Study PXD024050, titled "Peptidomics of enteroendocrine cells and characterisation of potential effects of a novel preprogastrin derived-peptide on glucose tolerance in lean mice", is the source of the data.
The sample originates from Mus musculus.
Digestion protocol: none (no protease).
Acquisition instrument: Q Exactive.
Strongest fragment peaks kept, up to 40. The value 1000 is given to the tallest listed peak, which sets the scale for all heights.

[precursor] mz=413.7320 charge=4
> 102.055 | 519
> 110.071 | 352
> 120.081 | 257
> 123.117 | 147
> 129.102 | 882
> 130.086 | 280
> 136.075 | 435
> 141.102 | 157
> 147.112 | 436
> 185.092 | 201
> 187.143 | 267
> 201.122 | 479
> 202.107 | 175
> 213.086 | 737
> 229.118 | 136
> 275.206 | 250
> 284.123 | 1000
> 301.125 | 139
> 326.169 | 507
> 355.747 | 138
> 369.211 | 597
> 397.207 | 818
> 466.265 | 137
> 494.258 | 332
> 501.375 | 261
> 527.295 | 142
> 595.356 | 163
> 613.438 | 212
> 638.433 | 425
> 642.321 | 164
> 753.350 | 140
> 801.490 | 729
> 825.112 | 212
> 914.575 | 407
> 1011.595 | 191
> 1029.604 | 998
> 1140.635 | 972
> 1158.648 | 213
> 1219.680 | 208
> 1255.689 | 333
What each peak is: 147.112: y1; 275.206: y2; 501.375: y4; 638.433: y5; 801.490: y6; 914.575: y7; 1029.604: y8; 1158.648: y9; 1255.689: y10; 284.123: b3; 397.207: b4; 494.258: b5; 129.102: y1-H2O; 130.086: y1-NH3; 1011.595: y8-H2O; 1140.635: y9-H2O; 141.102: a2; 369.211: a4; 466.265: a5; 185.092: int PD-CO; 201.122: int DL-CO; 213.086: int PD; 229.118: int DL; 326.169: int PDL; 527.295: int LYHL; 102.055: imm. E; 110.071: imm. H; 136.075: imm. Y
Leading candidate: APDLPEDLYHLIKK, probability 99%
Formula: C77H122N18O22
Calculated mass: 1650.8981 Da
Precursor mass error: +0.5 ppm
Bonds covered: 10 of 13
Source protein: Small ribosomal subunit protein uS15 (Rps13, P62301)
Taxon: Mus musculus
Precursor neutral mass: 1650.899 Da
Order not fixed by the main ion series: A1-D3